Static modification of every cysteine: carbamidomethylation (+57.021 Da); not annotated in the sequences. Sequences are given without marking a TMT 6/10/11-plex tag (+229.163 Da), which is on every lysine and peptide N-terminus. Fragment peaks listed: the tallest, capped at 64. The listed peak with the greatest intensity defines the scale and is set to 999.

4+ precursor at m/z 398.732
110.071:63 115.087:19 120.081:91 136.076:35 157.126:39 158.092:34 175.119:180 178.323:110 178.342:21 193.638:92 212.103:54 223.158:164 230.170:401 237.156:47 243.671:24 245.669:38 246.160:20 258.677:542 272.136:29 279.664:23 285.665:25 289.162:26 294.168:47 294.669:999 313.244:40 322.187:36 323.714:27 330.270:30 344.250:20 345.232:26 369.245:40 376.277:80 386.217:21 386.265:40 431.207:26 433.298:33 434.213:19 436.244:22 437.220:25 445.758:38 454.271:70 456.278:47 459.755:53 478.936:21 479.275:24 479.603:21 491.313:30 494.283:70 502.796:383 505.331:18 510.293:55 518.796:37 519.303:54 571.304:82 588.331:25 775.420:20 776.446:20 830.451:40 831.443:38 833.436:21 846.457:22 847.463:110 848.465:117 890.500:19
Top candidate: RSDPNFKNR
Confidence in the match: secure, 99%
Runners-up: nothing close
Monoisotopic mass: 1590.8996 Da; Explained intensity: 55%; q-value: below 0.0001
Assignments:
120.081: imm F
158.092: y1-NH3
175.119: y1
193.638: b1^2+
212.103: int PN
230.170: whole tag
237.156: b2^2+
272.136: y2-NH3
285.665: b3-H2O^2+
289.162: y2
294.669: b3^2+
323.714: y3^2+
445.758: y5-NH3^2+
454.271: y5^2+
456.278: b2-NH3
494.283: y6-NH3^2+
502.796: y6^2+
505.331: int FK
571.304: b3-NH3
588.331: b3
890.500: y5-NH3

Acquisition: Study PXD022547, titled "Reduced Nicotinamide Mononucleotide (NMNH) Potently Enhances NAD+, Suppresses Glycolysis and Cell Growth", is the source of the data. The sample derives from Homo sapiens. Sample conditions: material: cultured cells. Enzymatic digestion was performed using trypsin. Which instrument and fragmentation? Orbitrap Fusion Lumos and HCD.